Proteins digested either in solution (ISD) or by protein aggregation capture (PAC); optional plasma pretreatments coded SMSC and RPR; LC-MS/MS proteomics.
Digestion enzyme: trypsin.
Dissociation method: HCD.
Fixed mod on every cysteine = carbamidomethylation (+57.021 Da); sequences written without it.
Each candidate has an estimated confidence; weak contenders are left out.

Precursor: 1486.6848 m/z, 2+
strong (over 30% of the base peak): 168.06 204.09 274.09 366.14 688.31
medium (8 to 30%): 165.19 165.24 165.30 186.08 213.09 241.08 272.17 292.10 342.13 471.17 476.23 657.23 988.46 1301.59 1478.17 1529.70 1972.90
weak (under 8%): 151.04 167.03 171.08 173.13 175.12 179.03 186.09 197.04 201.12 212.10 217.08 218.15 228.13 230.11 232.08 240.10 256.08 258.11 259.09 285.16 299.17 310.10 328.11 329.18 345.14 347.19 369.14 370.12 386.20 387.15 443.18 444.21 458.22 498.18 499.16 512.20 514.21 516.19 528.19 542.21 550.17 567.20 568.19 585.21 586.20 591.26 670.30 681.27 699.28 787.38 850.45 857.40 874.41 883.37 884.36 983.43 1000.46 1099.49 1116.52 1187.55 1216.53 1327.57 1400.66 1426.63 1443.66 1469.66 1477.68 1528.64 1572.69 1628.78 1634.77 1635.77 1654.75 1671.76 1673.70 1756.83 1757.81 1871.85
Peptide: QEEESLGQVTDQVEVNAQNSVPDEEAK [99%]
Formula: C121H194N34O53
Calculated mass: 2971.3530 Da
Error: +0.7 ppm
Backbone bonds with an ion: 20 of 26
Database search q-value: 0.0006
Observed mass: 2971.355 Da
Order taken from the database: Q1-E2, S5-V9, A26-K27
Labelled peaks:
y2	218.15
y3	347.19
y4	476.23
y5	591.26
y6	688.31
y7	787.38
y8	874.41
y9	988.46
y10	1116.52
y11	1187.55
y12	1301.59
y13	1400.66
y14	1529.70
y15	1628.78
y16	1756.83
y17	1871.85
y18	1972.90
b2	258.11
b3	387.15
b4	516.19
b9	1000.46
b11	1216.53
b13	1443.66
b14	1572.69
b15	1671.76
y2-NH3	201.12
y3-H2O	329.18
y4-H2O	458.22
y6-H2O	670.30
y10-NH3	1099.49
b2-H2O	240.10
b2-NH3	241.08
b3-H2O	369.14
b3-NH3	370.12
b4-H2O	498.18
b4-NH3	499.16
b5-H2O	585.21
b5-NH3	586.20
b6-NH3	699.28
b8-H2O	883.37
b8-NH3	884.36
b9-NH3	983.43
b12-NH3	1327.57
b13-NH3	1426.63
b15-NH3	1654.75
a2	230.11
prec-H2O 2+	1477.68
prec-NH3 2+	1478.17
int. GQ	186.09
int. PD	213.09
int. ES	217.08
int. QV	228.13
int. EE	259.09
int. GQV	285.16
int. LGQ	299.17
int. PDE	342.13
int. TDQ	345.14
int. SLGQ	386.20
int. QVTD	444.21
int. PDEE	471.17
int. PDEEA	542.21